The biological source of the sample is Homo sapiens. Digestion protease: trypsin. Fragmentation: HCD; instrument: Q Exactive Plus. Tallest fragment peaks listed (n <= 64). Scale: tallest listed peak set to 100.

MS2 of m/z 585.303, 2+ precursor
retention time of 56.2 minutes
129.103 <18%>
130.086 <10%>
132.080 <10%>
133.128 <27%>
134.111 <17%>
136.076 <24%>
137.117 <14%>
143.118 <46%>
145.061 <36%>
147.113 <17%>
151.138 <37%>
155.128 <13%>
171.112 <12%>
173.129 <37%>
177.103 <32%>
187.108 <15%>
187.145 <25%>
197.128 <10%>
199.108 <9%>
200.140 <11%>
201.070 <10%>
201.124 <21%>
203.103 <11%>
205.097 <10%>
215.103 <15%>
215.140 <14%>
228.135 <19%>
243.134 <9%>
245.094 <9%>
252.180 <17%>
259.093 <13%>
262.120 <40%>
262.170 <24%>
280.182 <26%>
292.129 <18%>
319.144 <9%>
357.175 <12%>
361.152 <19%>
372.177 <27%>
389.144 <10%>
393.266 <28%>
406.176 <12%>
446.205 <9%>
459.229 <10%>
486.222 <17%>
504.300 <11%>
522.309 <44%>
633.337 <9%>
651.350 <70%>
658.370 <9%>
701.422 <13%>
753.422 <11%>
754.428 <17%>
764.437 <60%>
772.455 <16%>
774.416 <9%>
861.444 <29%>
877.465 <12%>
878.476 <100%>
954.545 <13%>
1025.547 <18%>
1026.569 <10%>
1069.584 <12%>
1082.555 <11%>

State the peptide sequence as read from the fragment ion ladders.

The precursor, m/z 585.303 with charge state 2+, has neutral mass 1168.591 Da.

The y series is read from the C-terminus and starts from water plus a proton (19.018):
y1 151.138: +132.120 = K(+4.03)
y2 280.182: +129.044 = E
y3 393.266: +113.084 = L/I
y4 522.309: +129.043 = E
y5 651.350: +129.041 = E
y6 764.437: +113.087 = L/I
y7 878.476: +114.039 = N
y8 1025.547: +147.071 = F
y9 1082.555: +57.008 = G
From the last y ion to the intact peptide (MH+): 87.04 = S

Stepping through the b ions from the N-terminus, beginning from a proton (1.007):
b2 145.061: +144.054 = perhaps G + S (order unknown)
b3 292.129: +147.068 = F
b4 406.176: +114.047 = N

Answer: the peptide is SGFNLEELEK[+4.0251], with calculated mass 1168.591 Da. Caveat: nothing in these steps tells L from I.

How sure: 0.99
Peak identities: y7+ = 878.476, y5+ = 651.350, y6+ = 764.437, y4+ = 522.309, int. FN = 262.120, y1+ = 151.138, b2+ = 145.061, int. GF-CO = 177.103, y7-NH3+ = 861.444, y3+ = 393.266, y1-H2O+ = 133.128, int. LEE = 372.177, y2+ = 280.182, y2-H2O+ = 262.170, int. NL = 228.135, y8+ = 1025.547, b3+ = 292.129, y1-NH3+ = 134.111, int. NLEE = 486.222, int. LE-CO = 215.140, int. EE = 259.093, int. NLE = 357.175, b4+ = 406.176, int. NL-CO = 200.140, y9+ = 1082.555, y4-H2O+ = 504.300, int. GF = 205.097, b4-NH3+ = 389.144, int. LE = 243.134, y5-H2O+ = 633.337